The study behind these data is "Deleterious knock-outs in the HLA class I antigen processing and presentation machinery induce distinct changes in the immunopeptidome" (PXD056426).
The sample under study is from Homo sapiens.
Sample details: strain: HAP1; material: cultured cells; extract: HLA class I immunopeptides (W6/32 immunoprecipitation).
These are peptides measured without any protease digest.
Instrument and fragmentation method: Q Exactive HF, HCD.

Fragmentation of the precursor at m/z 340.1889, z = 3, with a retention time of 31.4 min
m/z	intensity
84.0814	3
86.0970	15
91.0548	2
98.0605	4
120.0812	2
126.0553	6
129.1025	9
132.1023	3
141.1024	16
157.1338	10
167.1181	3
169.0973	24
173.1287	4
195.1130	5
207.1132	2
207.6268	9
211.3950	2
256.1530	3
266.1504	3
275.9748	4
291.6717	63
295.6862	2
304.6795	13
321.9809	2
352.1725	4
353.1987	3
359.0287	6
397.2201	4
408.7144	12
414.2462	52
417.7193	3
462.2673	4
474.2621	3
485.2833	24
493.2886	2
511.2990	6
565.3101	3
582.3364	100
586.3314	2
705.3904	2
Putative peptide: AIEDKSRSL
Posterior probability: 90%
PTMs: none | Theoretical neutral mass: 1017.5455 Da | Explained intensity: 14% | From protein: Desmoplakin (DSP, P15924) | Organism: Homo sapiens
Fragment assignments:
immonium K-NH3 84.0814
immonium L/I 86.0970
y1 132.1023
a2 157.1338
b2-H2O 167.1181
y5 2+ 295.6862
y6 2+ 353.1987
y7-H2O 2+ 408.7144
y7 2+ 417.7193
y4 462.2673
y8 2+ 474.2621
y6 705.3904